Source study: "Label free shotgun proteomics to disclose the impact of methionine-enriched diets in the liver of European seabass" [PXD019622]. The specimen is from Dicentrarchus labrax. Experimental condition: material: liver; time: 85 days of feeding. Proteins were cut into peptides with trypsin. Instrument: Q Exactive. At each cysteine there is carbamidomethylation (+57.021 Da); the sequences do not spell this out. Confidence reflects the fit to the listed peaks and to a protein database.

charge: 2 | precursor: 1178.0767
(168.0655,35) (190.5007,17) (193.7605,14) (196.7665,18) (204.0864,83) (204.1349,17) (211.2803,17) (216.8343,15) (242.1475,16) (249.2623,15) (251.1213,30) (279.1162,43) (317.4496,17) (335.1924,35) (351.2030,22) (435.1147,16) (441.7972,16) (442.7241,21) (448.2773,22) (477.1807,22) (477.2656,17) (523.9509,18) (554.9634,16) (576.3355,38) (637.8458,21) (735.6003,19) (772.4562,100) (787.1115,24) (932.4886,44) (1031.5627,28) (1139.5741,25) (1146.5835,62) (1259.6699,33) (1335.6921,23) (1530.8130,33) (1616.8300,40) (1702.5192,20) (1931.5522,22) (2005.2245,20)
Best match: MFMSELSGNVIDVCPVGALTSK
Confidence in the match: probable
Molecular formula: C101H167N25O33S3
Share of listed intensity explained: 43%
Bond coverage: 10 of 21
Precursor neutral mass: 2354.139 Da
Order not shown by the fragments: M1-F2, M3-L6, S7-V10, P15-V16, G17-A18, T20-K22
Identified fragments:
- y8, 772.4562
- y11, 1146.5835
- y9, 932.4886
- b2, 279.1162
- y16, 1616.8300
- y6, 576.3355
- y3, 335.1924
- y12, 1259.6699
- a2, 251.1213
- y10, 1031.5627
- y4, 448.2773